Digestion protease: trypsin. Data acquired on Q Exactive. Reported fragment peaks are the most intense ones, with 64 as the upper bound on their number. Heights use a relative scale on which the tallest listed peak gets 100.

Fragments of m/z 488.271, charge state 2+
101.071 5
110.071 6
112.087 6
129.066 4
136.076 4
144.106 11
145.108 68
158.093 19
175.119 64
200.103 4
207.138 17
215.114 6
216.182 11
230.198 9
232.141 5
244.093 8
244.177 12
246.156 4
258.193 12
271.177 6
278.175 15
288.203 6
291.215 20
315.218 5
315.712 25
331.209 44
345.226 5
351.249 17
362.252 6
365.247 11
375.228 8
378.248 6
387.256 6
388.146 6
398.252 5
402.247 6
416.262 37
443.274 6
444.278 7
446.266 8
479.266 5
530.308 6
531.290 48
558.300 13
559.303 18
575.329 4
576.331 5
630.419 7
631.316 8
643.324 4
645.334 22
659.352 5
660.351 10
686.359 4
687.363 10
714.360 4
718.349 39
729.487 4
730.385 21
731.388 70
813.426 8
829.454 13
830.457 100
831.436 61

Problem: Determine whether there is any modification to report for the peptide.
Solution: Yes, modified as follows: an iTRAQ 4-plex tag on the N-terminus.

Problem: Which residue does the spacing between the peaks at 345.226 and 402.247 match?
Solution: Subtraction gives 57.021, which matches the residue mass of glycine (G) (57.021).

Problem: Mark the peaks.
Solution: y1+ +R (175.119), y2+ +G (232.141), y3+ +V (331.209), y6+ +GQD (631.316), y7+ +S (718.349), b1+ +[iTRAQ4plex]-L (258.193), b2+ +S (345.226), b3+ +G (402.247), b4+ +Q (530.308), b5+ +D (645.334), y1-NH3+ (158.093), y2-NH3+ (215.114), a1+ (230.198), precursor-H2O++ (479.266), internal-SGQD (388.146), imm Q (101.071), imm R-NH3 (112.087), cleaved tag (145.108)

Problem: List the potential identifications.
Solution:
  [iTRAQ4plex]-LSGQDVGR | 99%

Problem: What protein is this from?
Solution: 2-oxoadipate dehydrogenase complex component E1 (Dhtkd1, A2ATU0), residues 592 to 599.

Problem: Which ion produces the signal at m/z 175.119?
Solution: The ion at m/z 175.119 is y1+, corresponding to the last residue (R), charge 1+.